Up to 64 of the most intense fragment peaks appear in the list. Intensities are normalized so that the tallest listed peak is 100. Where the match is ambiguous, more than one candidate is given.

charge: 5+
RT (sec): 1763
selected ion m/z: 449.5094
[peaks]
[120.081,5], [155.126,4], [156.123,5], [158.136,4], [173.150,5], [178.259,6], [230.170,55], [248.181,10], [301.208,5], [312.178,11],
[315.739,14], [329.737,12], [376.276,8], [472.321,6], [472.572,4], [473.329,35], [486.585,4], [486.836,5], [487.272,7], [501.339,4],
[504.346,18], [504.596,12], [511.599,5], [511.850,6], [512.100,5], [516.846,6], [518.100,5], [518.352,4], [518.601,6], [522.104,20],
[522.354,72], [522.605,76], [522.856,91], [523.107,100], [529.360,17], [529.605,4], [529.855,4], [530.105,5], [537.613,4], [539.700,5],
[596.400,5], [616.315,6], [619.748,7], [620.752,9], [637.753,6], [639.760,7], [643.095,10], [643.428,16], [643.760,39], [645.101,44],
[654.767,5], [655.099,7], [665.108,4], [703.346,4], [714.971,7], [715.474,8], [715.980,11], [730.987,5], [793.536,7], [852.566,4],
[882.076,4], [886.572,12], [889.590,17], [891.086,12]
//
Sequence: (tmt)-AK(tmt)PVK(tmt)TTK(tmt)PK(tmt), probability 0.90
PTMs: a TMT 6/10/11-plex tag on the N-terminus, a TMT 6/10/11-plex tag on K2, a TMT 6/10/11-plex tag on K5, a TMT 6/10/11-plex tag on K8 and a TMT 6/10/11-plex tag on K10
Elemental formula: C90[13C]20H192N19[15N]5O23
Monoisotopic mass: 2242.5115 Da
Mass error: -0.4 ppm
Intensity explained: 16%
Bond coverage: 5 of 9
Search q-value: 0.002
Protein: Histone H1.0 (LOC100752547, G3I501)
Residues: 165-174
Taxon: Cricetulus griseus
Observed mass: 2242.511 Da
Stretches of unproven order: P3-K5, T6-K8
Ions assigned: {"tag ion": 230.170, "b1": 301.208, "b2 2+": 329.737, "y1": 376.276, "y2": 473.329, "y5 2+": 516.846, "y8 3+": 529.360, "y8 2+": 793.536}

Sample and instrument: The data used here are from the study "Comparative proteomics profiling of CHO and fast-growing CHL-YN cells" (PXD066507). The sample was sourced from Cricetulus griseus. Recorded for this sample: tmt channels: CHO-K1-IgG cells, CHL-YN-IgG cells, lung tissue (triplicates); fraction: 23. The peptides come from proteins digested with trypsin. Mass spectrometer: Orbitrap Fusion Lumos. Fragmentation method: HCD.